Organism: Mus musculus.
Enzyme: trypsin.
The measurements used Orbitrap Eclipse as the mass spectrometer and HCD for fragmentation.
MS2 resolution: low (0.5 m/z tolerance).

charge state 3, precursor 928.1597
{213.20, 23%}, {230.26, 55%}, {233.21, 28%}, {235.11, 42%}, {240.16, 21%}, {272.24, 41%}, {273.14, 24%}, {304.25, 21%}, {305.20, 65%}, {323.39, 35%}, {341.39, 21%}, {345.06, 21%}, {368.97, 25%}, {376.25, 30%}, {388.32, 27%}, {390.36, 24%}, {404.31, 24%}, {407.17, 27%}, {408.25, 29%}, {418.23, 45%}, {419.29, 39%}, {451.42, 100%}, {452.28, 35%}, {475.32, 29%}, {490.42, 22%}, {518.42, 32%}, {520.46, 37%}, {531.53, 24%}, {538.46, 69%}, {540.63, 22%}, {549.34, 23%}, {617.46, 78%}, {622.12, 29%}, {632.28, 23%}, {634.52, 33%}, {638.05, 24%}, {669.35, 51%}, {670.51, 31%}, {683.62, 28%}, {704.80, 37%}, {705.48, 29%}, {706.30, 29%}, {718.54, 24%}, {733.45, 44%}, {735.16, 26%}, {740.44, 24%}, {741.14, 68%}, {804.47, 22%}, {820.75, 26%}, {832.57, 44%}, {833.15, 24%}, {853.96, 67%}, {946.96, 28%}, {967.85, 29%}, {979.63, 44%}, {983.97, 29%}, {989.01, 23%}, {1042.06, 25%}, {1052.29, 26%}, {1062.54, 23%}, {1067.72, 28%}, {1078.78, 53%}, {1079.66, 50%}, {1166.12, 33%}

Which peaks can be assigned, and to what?
451.42 [y1] | 538.46 [y2] | 669.35 [y3] | 740.44 [y4] | 1067.72 [y7] | 518.42 [b2] | 617.46 [b3] | 832.57 [b5] | 979.63 [b6] | 1078.78 [b7] | 683.62 [y11-H2O 2+] | 735.16 [b11-H2O 2+] | 490.42 [a2] | 452.28 [y1 isotope]

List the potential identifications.
(tmtpro)-NVVSQFVSSM(ox)SASADVLAMSK(tmtpro) [firm]